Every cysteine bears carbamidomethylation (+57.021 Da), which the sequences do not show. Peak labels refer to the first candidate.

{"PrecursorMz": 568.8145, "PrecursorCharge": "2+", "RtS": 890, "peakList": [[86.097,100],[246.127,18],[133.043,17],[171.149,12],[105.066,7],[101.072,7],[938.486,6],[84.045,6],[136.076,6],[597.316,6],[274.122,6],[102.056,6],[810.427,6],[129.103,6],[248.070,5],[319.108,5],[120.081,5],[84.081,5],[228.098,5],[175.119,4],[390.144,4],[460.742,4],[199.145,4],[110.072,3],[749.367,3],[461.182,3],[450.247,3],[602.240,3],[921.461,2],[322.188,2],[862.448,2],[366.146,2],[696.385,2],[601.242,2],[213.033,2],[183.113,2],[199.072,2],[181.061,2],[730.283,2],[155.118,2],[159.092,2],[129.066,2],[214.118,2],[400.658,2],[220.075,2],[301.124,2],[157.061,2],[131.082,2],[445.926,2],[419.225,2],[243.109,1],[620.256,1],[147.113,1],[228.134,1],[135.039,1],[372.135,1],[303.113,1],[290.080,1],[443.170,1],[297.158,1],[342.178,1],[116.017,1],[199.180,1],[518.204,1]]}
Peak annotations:
  84.045 immonium Q-NH3
  101.072 immonium Q
  120.081 immonium F
  171.149 a2
  175.119 y1
  199.145 b2
  322.188 y2
  450.247 y3
  597.316 y4
  696.385 y5
  810.427 y6
  921.461 y7-NH3
  938.486 y7
Shortlist:
* VVQNVFQFR: 99%
Modifications: none
Molecular formula: C53H81N15O13
Theoretical neutral mass: 1135.6138 Da
Precursor error: +0.5 ppm
Share of listed intensity explained: 20%
Bonds covered: 7 of 8
From protein: Dimethyladenosine transferase 1, mitochondrial (TFB1M, Q8WVM0)
Location: 248-256
Organism: Homo sapiens
Order taken from the database: none

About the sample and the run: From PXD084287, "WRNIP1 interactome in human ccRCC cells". Species: Homo sapiens. WRNIP1 was immunoprecipitated from human clear cell renal cell carcinoma 786-O cells, treated with the proteasome inhibitor MG132, to identify its binding partners by mass spectrometry. Recorded for this sample: strain: 786-O; material: cell lysate immunoprecipitate; health: clear cell renal cell carcinoma; treatment: MG132; time: 6 h; extract: anti-WRNIP1 immunoprecipitation. Proteolysis: trypsin. Tandem mass spectra were obtained on Q Exactive HF by means of HCD fragmentation.